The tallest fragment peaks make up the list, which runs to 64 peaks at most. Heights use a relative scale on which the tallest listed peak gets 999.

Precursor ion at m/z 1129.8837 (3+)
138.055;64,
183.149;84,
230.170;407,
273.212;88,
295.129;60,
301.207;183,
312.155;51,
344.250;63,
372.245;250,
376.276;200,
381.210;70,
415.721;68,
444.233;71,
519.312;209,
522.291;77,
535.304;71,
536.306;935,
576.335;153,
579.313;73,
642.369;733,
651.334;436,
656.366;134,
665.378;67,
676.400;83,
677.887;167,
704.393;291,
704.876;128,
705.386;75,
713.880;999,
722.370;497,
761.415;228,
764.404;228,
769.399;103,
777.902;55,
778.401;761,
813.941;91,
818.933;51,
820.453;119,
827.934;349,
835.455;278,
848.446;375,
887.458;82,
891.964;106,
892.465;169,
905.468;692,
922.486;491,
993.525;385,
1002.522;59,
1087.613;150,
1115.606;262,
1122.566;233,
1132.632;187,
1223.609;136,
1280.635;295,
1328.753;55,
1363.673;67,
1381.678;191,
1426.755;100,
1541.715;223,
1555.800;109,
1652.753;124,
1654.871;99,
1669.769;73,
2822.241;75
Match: [TMT6plex]-AAFGQGSGPIM[Oxidation]LDEVQC[Carbamidomethyl]TGTEASLADC[Carbamidomethyl]K[TMT6plex] (very strong)
Elemental formula: C136[13C]8H233N35[15N]2O50S3
Calculated monoisotopic mass: 3386.6198 Da
Share of listed intensity explained: 62%
Bonds covered: 23 of 27
Protein: Galectin-3-binding protein (LGALS3BP, Q08380)
Position in protein: 77-104
Measured neutral mass: 3386.629 Da
Order not shown by the fragments: M11-V15
Peak annotations:
mz,ion
230.170,tag ion
273.212,a1
301.207,b1
344.250,a2
372.245,b2
376.276,y1
519.312,b3
536.306,y2
576.335,b4
651.334,y3
676.400,a5
704.393,b5
722.370,y4
761.415,b6
820.453,a7
835.455,y5
848.446,b7
887.458,b8-H2O
905.468,b8
922.486,y6
993.525,y7
1002.522,b9
1087.613,a10
1115.606,b10
1122.566,y8
1223.609,y9
1280.635,y10
1363.673,y11-H2O
1381.678,y11
1426.755,b13-CH4SO
1541.715,y12
1555.800,b14-CH4SO
1652.753,y13-NH3
1654.871,b15-CH4SO
1669.769,y13

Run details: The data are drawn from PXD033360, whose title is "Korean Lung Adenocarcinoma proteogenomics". The sample was obtained from Homo sapiens. Conditions of this sample: material: lung tissue; clinical group: never-smoker lung adenocarcinoma without EGFR or ALK alteration; extract: tryptic peptides, high-pH reversed-phase fraction, global proteome; fraction: 13. Proteins were digested with trypsin. Acquisition: HCD on Q Exactive.